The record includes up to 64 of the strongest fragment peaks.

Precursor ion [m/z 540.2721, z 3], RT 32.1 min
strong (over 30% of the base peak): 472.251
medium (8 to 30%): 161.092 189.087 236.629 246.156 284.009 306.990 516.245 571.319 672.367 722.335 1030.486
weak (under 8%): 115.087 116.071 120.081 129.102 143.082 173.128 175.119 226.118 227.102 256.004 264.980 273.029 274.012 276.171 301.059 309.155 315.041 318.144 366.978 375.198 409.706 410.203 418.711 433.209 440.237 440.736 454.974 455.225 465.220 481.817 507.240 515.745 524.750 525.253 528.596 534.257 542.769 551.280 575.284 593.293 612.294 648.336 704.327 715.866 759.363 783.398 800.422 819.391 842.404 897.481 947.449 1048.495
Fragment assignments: y1 (175.119), y2 (246.156), y3 (375.198), y4 (472.251), y4^2+ (236.629), y5 (571.319), y6 (672.367), y7 (800.422), y8 (897.481), y12^2+ (715.866), b2 (189.087), b5 (593.293), b6 (722.335), b7 (819.391), b8 (947.449), b9 (1048.495), b9^2+ (524.750), y4-NH3 (455.225), y7-NH3 (783.398), y8-H2O^2+ (440.237), b3-H2O (318.144), b5-H2O (575.284), b6-H2O (704.327), b8-H2O^2+ (465.220), b9-H2O (1030.486), b9-H2O^2+ (515.745), a2 (161.092), internal PQ (226.118), internal EP (227.102), internal FK (276.171), internal FKEE (534.257), imm F (120.081), y8-H2O^2+ M+1 (440.736), b9-H2O^2+ M+1 (516.245), b9^2+ M+1 (525.253)
Peptide call: STFKEEPQTVPEAR
How sure: 0.99
Precursor mass error: -3.3 ppm
Matched intensity: 74%
Bonds covered: 10 of 13
Protein's organism: Homo sapiens
Measured neutral mass: 1617.794 Da
Order not shown by the fragments: S1-T2, F3-E5

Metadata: The origin of the sample is Homo sapiens. MS2 fragmentation method: HCD.